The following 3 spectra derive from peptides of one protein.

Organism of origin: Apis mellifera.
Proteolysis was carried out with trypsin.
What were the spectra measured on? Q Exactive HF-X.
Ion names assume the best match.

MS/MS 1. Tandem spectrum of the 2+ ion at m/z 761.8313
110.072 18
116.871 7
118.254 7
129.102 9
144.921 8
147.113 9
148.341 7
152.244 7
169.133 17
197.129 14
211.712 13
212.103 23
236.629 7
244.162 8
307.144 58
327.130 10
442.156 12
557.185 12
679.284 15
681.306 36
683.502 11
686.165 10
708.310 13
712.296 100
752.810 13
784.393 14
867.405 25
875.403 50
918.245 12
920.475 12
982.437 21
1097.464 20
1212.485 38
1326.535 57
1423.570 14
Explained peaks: 129.102 = y1-18; 147.113 = y1; 169.133 = a2; 197.129 = b2; 212.103 = internal-PN; 307.144 = y2; 327.130 = internal-PND; 442.156 = internal-PNDD; 557.185 = internal-PNDDD; 681.306 = y5; 712.296 = y12(2+); 867.405 = y7; 982.437 = y8; 1097.464 = y9; 1212.485 = y10; 1326.535 = y11; 1423.570 = y12
Rank 1: VPNDDDSVC[Carbamidomethyl]TIC[Carbamidomethyl]K (prob. 99%)

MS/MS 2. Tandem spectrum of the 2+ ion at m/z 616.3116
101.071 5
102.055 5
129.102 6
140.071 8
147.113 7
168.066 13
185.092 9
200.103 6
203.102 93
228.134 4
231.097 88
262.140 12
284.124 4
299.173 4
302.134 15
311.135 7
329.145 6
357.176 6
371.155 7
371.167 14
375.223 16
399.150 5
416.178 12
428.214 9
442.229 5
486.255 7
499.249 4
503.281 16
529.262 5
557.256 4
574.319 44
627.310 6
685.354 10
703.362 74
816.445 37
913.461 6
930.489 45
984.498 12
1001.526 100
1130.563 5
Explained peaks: 101.071 = immonium Q; 102.055 = immonium E; 129.102 = y1-18; 147.113 = y1; 200.103 = internal-AQ; 203.102 = a2; 228.134 = internal-NI; 231.097 = b2; 262.140 = y2; 284.124 = b3-18; 299.173 = internal-ANI; 302.134 = b3; 311.135 = internal-EAQ-18; 329.145 = internal-EAQ; 357.176 = internal-NIE; 375.223 = y3; 399.150 = b4-17; 416.178 = b4; 428.214 = internal-EANI; 442.229 = internal-IEAQ; 486.255 = y4-17; 503.281 = y4; 529.262 = b5; 574.319 = y5; 685.354 = y6-18; 703.362 = y6; 816.445 = y7; 913.461 = y8-17; 930.489 = y8; 984.498 = y9-17; 1001.526 = y9; 1130.563 = y10
Rank 1: TEANIEAQLDK (prob. 99%)

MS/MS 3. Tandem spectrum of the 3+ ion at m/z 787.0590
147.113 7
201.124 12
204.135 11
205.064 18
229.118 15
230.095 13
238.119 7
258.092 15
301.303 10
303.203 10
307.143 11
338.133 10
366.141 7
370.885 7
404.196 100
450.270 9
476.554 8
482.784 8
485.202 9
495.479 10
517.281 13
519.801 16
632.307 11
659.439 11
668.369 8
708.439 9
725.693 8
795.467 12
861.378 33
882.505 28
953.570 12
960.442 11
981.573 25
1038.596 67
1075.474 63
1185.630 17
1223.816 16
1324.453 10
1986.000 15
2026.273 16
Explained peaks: 147.113 = y1; 201.124 = a2; 205.064 = internal-GM[Oxidation]; 229.118 = b2; 230.095 = internal-PC[Carbamidomethyl]-28; 258.092 = internal-PC[Carbamidomethyl]; 307.143 = y2; 404.196 = y3; 517.281 = y4; 519.801 = b10(2+); 632.307 = y5; 708.439 = b6; 795.467 = b7; 861.378 = y7; 882.505 = b8; 960.442 = y8; 981.573 = b9; 1038.596 = b10; 1075.474 = y9; 1185.630 = b11
Rank 1: VEIRPLSSVGM[Oxidation]VDVNDDLPC[Carbamidomethyl]K (prob. 99%)

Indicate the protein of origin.
Prosaposin isoform X1 (408808, A0A7M7GQ60).

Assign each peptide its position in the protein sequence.
VPNDDDSVCTICK (69-81), VEIRPLSSVGMVDVNDDLPCK (275-295), TEANIEAQLDK (560-570).

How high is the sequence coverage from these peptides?
5%, that is 45 of 887 residues.